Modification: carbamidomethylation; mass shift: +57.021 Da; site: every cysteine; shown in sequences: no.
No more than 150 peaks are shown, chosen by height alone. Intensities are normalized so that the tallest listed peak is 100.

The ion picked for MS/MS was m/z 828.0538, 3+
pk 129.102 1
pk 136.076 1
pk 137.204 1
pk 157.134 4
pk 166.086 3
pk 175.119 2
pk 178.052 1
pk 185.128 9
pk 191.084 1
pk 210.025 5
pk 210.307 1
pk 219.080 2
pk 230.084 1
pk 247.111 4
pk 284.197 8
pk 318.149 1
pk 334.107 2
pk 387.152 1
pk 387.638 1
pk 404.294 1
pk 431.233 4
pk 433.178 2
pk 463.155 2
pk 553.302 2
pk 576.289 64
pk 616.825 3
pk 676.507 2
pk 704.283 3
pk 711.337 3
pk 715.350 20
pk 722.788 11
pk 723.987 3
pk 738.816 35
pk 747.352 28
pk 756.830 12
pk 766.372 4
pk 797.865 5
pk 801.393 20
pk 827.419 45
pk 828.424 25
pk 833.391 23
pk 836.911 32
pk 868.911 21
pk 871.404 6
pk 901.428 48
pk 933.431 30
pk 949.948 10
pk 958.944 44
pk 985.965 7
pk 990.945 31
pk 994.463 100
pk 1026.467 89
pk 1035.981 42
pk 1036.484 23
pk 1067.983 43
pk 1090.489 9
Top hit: ALVM[+15.9949]ADEAATPYAARPM[+15.9949]DHYTR
Est. probability: 99%
Mods: oxidation on M4 and oxidation on M17 | Calculated monoisotopic mass: 2481.1417 Da | Error: -0.8 ppm | Matched intensity: 67% | Taxon: Chlamydomonas reinhardtii | Neutral mass: 2481.140 Da
Fragment assignments: y18-CH4SO^2 at 994.463, y18^2 at 1026.467, y4 at 576.289, y16-CH4SO^2 at 901.428, y17-CH4SO^2 at 958.944, y15-CH4SO^2 at 836.911, y17^2 at 990.945, y16^2 at 933.431, y12^2 at 747.352, y14^2 at 833.391, y15^2 at 868.911, y12-CH4SO^2 at 715.350, y14-CH4SO^2 at 801.393, b2 at 185.128, b3 at 284.197, y7-CH4SO at 871.404, b4 at 431.233, a2 at 157.134, int(VM[+15.9949]) at 247.111, int(M[+15.9949]AD) at 334.107, y1 at 175.119, int(M[+15.9949]A) at 219.080, int(VM[+15.9949]AD) at 433.178, b6-CH4SO at 553.302, int(VM[+15.9949]A) at 318.149, int(ADEA) at 387.152, int(M[+15.9949]A-CO) at 191.084, imm. Y at 136.076

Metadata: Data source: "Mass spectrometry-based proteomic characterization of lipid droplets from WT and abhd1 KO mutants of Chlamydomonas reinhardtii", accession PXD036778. The sample was sourced from Chlamydomonas reinhardtii. Digestion was done with trypsin. Acquisition was done on Q Exactive HF.